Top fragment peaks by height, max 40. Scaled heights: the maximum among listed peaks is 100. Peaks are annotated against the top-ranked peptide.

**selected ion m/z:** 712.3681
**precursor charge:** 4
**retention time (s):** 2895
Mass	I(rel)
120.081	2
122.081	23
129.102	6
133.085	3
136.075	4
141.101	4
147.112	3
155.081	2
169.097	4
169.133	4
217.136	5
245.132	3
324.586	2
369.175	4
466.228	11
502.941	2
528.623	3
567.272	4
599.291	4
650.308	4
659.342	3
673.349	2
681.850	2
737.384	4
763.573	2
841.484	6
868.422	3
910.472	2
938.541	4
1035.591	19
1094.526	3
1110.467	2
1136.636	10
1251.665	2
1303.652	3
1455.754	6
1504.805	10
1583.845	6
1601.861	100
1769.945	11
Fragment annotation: y_1 +K = 147.11 | y_7 = 841.48 | y_8 +P = 938.54 | y_9 +P = 1035.59 | y_10 +T = 1136.64 | y_11 +D = 1251.67 | y_14 +PGV = 1504.81 | y_15 +P = 1601.86 | y_17 +PA = 1769.95 | b_2 +IM = 245.13 | y_1-H2O = 129.10 | y_15-H2O = 1583.85 | a_2 = 217.14 | internal-PA-CO = 141.10 | internal-GP = 155.08 | internal-PA = 169.10 | internal-PGVD = 369.18 | internal-PPGVD = 466.23 | internal-PPGVDT = 567.27 | immonium F = 120.08
Sequences that fit:
  IMNSFGPSAATPAPPGVDTPPPSRPEKK: probable, 90%
PTMs: none
Mass error: +0.0 ppm
Protein match: Collagen alpha-3(VI) chain (COL6A3, P12111)
Location: 1609-1636
Observed mass: 2845.443 Da
Residues the ladder does not order: I1-M2, N3-T11, P12-A13, P15-V17, P22-K27

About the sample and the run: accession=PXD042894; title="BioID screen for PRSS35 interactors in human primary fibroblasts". Organism: Homo sapiens. Conditions of this sample: strain: primary fibroblasts; material: cells; genotype: doxycycline-inducible PRSS35-BirA-HA; treatment: doxycycline + biotin; dose: 20 ng/ml doxycycline, 50 uM biotin; time: 16 h pre-treatment then 24 h with biotin; extract: streptavidin pull-down of biotinylated proteins. Peptides were produced with trypsin as the protease. The spectra were recorded on Q Exactive HF.